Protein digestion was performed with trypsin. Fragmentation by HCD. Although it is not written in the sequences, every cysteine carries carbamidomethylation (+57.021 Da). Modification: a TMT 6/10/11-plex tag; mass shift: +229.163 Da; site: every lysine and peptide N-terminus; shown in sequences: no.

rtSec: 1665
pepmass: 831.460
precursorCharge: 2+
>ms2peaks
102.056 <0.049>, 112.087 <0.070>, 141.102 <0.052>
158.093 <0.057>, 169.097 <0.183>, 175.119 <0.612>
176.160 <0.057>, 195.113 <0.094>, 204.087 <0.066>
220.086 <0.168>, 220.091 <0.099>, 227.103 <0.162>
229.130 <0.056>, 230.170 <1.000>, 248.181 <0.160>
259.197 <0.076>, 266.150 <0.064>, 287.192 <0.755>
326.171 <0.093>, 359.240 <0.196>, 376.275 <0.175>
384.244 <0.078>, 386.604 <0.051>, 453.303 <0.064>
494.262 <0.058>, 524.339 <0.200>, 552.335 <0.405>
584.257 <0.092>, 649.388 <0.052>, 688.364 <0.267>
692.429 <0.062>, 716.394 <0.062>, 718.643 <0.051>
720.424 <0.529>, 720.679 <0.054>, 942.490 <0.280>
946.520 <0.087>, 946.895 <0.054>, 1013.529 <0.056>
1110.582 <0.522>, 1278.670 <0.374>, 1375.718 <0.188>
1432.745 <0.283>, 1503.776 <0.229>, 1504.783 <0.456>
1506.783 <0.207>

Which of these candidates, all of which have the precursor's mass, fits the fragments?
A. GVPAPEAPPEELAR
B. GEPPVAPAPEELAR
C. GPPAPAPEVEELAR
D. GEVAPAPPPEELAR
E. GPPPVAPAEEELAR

GPPAPAPEVEELAR, candidate C. Totals of matched b and y ions: 5 for A, 5 for B, 15 for C, 5 for D and 7 for E.

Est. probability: 99%
Peak annotations: 230.170 (cleaved tag), 287.192 (b1), 175.119 (y1), 720.424 (b6), 1110.582 (y10), 552.335 (b4), 1278.670 (y12), 942.490 (y8), 688.364 (y13^2), 524.339 (a4), 359.240 (y3), 1375.718 (y13), 169.097 (internal PA), 227.103 (internal PE), 195.113 (internal PP), 326.171 (internal PEV), 584.257 (internal PEVEE), 946.520 (b8), 384.244 (b2), 259.197 (a1), 112.087 (imm R-17), 266.150 (internal PPA), 453.303 (a3), 692.429 (a6), 716.394 (y6), 494.262 (internal PAPEV), 158.093 (y1-17), 1013.529 (y9), 229.130 (y2-17), 141.102 (internal PA-28), 649.388 (b5), 102.056 (imm E)